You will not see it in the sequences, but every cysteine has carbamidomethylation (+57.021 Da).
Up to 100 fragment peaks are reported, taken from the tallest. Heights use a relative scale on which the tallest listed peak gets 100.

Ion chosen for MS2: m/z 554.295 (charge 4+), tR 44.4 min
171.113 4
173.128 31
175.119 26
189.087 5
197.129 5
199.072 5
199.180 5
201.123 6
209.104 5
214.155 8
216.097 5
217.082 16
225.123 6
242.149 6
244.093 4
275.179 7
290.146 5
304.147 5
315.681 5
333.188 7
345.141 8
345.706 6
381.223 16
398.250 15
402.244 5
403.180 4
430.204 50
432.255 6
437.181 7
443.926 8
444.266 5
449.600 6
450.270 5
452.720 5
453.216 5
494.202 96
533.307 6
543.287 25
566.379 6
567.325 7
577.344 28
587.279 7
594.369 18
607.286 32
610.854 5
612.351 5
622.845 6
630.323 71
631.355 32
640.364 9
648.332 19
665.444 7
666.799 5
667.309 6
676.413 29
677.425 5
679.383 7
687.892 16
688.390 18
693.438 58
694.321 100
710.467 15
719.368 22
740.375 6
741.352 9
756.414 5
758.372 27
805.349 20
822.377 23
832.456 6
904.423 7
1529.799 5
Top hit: QLRPVVK[GG]SEQLQSLGM[Oxidation]DR (confidence 0.99)
PTMs: a diglycine remnant of ubiquitin on K7 and oxidation on M16
Explained intensity: 77%
Neutral mass: 2213.151 Da
Annotation: y1 = 175.12; y2 = 290.15; y3 = 437.18; y4 = 494.20; y5 = 607.29; y5(2+) = 304.15; y6 = 694.32; y7 = 822.38; b2 = 242.15; b3 = 398.25; b5 = 594.37; b6 = 693.44; b10(2+) = 640.36; y4-CH4SO = 430.20; y5-CH4SO = 543.29; y6-CH4SO = 630.32; y7-NH3 = 805.35; y7-NH3(2+) = 403.18; b2-NH3 = 225.12; b3-NH3 = 381.22; b5-NH3 = 577.34; b6-NH3 = 676.41; b9-H2O(2+) = 567.33; b10-H2O(2+) = 631.36; b11-H2O(2+) = 687.89; b11-NH3(2+) = 688.39; a2 = 214.16; a5 = 566.38; a6 = 665.44; LG internal = 171.11; SL-CO internal = 173.13; SE-CO internal = 189.09; PV internal = 197.13; SE-H2O internal = 199.07; SL internal = 201.12; QS internal = 216.10; SE internal = 217.08; SEQ internal = 345.14; K[GG]SEQ internal = 587.28

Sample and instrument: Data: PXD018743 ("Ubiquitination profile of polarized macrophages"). Sample origin: Mus musculus. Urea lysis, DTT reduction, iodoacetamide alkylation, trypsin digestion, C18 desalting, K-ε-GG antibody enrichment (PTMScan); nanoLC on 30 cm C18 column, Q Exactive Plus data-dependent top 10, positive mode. Sample details: material: macrophages; treatment: lipopolysaccharide; extract: K-ε-GG ubiquitin remnant peptide enrichment. enzyme=trypsin. The technique used to fragment the peptides was HCD.